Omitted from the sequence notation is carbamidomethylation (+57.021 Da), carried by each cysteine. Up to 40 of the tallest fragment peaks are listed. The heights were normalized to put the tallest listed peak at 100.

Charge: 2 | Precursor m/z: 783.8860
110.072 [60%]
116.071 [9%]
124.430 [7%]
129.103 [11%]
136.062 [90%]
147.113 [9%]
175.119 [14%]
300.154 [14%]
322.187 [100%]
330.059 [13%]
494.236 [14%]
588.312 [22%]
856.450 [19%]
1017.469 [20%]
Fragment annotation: 175.119 y1 +R; 322.187 y2 +F; 494.236 y4 +GD; 1017.469 y9; 300.154 b3 +GEL; 110.072 imm(H)
Call: GELLHHTLGDGDFR, probability 0.90
Modifications: none | Elemental formula: C68H103N21O22 | Precursor mass error: -0.8 ppm | Matched intensity: 55% | Measured neutral mass: 1565.757 Da | Order not shown by the fragments: G1-L3, L4-H5, H6-D10, G11-D12

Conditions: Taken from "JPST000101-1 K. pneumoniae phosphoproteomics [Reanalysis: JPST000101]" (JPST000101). The biological source of the sample is Klebsiella pneumoniae. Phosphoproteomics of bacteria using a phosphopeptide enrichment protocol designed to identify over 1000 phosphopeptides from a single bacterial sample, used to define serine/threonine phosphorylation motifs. Conditions of this sample: extract: phosphopeptide enrichment. Digestion was done with trypsin. Mass spectrometer: TripleTOF 5600.